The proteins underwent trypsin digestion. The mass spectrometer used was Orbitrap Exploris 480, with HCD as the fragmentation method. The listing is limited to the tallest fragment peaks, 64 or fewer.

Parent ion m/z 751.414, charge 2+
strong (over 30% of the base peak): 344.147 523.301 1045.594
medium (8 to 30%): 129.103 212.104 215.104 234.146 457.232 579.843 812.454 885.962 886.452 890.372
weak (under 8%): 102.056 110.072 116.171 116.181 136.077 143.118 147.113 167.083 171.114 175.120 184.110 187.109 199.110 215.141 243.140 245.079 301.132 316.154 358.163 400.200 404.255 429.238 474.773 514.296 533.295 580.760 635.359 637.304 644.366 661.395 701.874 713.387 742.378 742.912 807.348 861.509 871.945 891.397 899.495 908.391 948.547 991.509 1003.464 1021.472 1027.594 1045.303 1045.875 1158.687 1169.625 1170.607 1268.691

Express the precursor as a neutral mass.
First m/z − 1.00728, then × 2: 1500.813 Da.

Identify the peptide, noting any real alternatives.
VDELPSSIKEAVSK [99%]

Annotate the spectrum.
{"147.113": "y_1", "234.146": "y_2", "404.255": "y_4", "533.295": "y_5", "661.395": "y_6", "861.509": "y_8", "948.547": "y_9", "474.773": "y_9(2+)", "1045.594": "y_10", "523.301": "y_10(2+)", "1158.687": "y_11", "579.843": "y_11(2+)", "644.366": "y_12(2+)", "701.874": "y_13(2+)", "215.104": "b_2", "344.147": "b_3", "457.232": "b_4", "1268.691": "b_12", "129.103": "y_1-H2O", "1027.594": "y_10-H2O", "514.296": "y_10-H2O(2+)", "635.359": "y_12-H2O(2+)", "187.109": "a_2", "316.154": "a_3", "429.238": "a_4", "143.118": "AV-CO internal", "171.114": "AV internal", "245.079": "DE internal", "358.163": "DEL internal", "102.056": "E immonium"}

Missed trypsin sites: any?
1 (after K9).